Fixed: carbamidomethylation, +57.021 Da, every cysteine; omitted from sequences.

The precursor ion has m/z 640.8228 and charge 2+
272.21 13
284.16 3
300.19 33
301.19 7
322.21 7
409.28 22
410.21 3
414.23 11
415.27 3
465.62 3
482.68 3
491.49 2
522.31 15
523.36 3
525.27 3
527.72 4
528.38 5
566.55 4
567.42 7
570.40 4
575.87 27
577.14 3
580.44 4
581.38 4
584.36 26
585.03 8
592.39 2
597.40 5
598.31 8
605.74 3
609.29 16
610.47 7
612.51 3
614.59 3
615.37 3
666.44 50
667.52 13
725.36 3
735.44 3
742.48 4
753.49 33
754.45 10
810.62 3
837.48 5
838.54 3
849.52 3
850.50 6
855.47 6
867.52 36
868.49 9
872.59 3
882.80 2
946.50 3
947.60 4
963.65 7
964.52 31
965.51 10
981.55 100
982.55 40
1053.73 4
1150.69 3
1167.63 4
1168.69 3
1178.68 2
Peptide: IWNNSGSLSFR - 99%
Modified residues: none
Molecular formula: C57H85N17O17
Intensity explained: 80%
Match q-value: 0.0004
Protein: DUF1410 domain-containing protein (mhp446, Q600K9)
Species: Mesomycoplasma hyopneumoniae
Observed mass: 1279.631 Da
Order taken from the database: F10-R11
Peaks accounted for: a2 272.21 | b2 300.19 | y2 322.21 | y3 409.28 | y3 iso1 410.21 | b3 414.23 | b3 iso1 415.27 | y4 522.31 | y4 iso1 523.36 | b4 528.38 | y10 2+ 584.36 | y5-NH3 592.39 | b5-H2O 597.40 | b5-NH3 598.31 | y5 609.29 | y5 iso1 610.47 | b5 615.37 | y6 666.44 | y6 iso1 667.52 | y7-H2O 735.44 | y7 753.49 | y7 iso1 754.45 | y8-H2O 849.52 | y8-NH3 850.50 | b8-NH3 855.47 | y8 867.52 | y8 iso1 868.49 | b8 872.59 | y9-NH3 964.52 | y9-NH3 iso1 965.51 | y9 981.55 | y9 iso1 982.55 | y10 1167.63 | y10 iso1 1168.69

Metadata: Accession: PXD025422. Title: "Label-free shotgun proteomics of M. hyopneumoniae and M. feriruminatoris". The study's record names Mesomycoplasma hyopneumoniae 232 and Mycoplasma feriruminatoris. Experimental condition: strain: 232; material: cells; medium: Hayflick medium without glucose with 0.5% sodium pyruvate; time: 48 h growth. Proteins were cut into peptides with trypsin. MS instrument: LTQ Orbitrap Velos | fragmentation: CID. Expect fragment mass errors of up to 0.5 m/z.